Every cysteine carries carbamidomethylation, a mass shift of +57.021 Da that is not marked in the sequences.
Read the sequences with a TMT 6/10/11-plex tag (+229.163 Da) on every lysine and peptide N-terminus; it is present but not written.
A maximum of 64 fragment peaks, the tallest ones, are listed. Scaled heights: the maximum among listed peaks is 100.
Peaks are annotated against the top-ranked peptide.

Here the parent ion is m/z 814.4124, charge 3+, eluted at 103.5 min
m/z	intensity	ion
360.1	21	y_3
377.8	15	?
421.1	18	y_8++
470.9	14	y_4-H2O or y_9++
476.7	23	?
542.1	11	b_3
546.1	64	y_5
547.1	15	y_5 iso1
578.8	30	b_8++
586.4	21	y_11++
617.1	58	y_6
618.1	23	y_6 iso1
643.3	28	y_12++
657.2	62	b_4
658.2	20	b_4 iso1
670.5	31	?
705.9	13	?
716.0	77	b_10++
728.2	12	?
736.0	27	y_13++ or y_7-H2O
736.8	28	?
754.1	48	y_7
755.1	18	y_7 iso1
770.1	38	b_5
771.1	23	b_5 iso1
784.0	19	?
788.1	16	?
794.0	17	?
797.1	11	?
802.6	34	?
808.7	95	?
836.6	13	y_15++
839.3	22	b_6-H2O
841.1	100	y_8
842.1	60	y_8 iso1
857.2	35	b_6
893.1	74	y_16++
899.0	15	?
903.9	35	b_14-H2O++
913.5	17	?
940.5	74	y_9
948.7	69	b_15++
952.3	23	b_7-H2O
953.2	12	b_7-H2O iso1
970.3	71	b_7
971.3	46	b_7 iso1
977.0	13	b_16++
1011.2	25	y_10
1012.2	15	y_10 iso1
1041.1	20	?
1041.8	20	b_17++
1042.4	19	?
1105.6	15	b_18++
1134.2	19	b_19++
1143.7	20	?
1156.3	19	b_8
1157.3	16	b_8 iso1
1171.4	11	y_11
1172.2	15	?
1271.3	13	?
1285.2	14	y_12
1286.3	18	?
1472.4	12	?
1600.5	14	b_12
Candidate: ALQDISLWNCAVSHAGEQGR (99%)
PTMs: only the fixed ones; Chemical formula: C101[13C]4H166N31[15N]O33S; Precursor mass error: +1.4 ppm; Bond coverage: 17 of 19; Measured neutral mass: 2440.215 Da

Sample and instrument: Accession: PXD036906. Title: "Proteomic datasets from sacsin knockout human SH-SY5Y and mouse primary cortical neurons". The sample material stems from Mus musculus. The proteins had been digested by trypsin. The peptide ions were fragmented by CID. Expect fragment mass errors of up to 0.5 m/z.